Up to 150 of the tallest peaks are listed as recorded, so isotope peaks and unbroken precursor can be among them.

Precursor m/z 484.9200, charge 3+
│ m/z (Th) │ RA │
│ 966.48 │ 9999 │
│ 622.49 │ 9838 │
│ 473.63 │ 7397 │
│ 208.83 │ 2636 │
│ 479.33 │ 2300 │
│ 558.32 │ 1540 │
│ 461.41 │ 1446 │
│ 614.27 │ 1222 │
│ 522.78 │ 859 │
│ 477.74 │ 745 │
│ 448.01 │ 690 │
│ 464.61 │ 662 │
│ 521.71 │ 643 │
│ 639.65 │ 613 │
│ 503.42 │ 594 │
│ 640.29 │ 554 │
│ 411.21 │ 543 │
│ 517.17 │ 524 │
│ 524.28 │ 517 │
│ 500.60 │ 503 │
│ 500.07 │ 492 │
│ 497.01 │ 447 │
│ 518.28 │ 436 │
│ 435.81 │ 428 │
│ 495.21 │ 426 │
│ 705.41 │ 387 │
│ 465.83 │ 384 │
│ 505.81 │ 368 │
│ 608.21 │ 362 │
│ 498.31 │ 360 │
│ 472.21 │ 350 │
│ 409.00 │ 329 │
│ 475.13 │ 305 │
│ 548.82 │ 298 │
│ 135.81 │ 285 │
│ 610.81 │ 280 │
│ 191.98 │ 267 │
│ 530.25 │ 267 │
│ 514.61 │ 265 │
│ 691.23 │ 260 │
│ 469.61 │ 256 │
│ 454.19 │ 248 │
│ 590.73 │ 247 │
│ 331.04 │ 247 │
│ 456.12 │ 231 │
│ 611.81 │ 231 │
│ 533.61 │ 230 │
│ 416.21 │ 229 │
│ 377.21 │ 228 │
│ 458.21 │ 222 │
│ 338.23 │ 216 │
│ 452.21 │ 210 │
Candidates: {"AHEAGAAIAHLHVR": "99%"}
Mods: none
Molecular formula: C63H101N23O17
Share of listed intensity explained: 41%
Bonds covered: 7 of 13
From protein: Conserved uncharacterized protein, DUF849 (TOL2_C18210, K0NMQ6)
Protein's organism: Desulfobacula toluolica
Observed mass: 1451.738 Da
Residues the ladder does not order: G5-A7, I8-H10, H12-R14
Ion assignments:
y12 2+ 622.49
b2 208.83
precursor-H2O 3+ 479.33
y11 2+ 558.32
y13 3+ 461.41
y12-NH3 2+ or y12-H2O 2+ 614.27
y10 2+ 522.78
b11 2+ 521.71
y3 411.21
y4 524.28
b7 608.21
b3 338.23

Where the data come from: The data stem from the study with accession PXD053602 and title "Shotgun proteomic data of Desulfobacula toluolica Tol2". The sample under study is from Desulfobacula toluolica Tol2. Cell pellets lysed in urea/thiourea buffer, reduced, alkylated, trypsin digested in solution; 1 µg peptides separated by nanoLC (25 cm C18, 240-min gradient) and analysed on an amaZon speed ETD ion trap, positive mode, top-20 MS/MS. The sample: strain: Tol2; material: cells. Digestion of the proteins employed trypsin. Instrument: Bruker Daltonics amaZon series. MS2 resolution: low (0.5 m/z tolerance).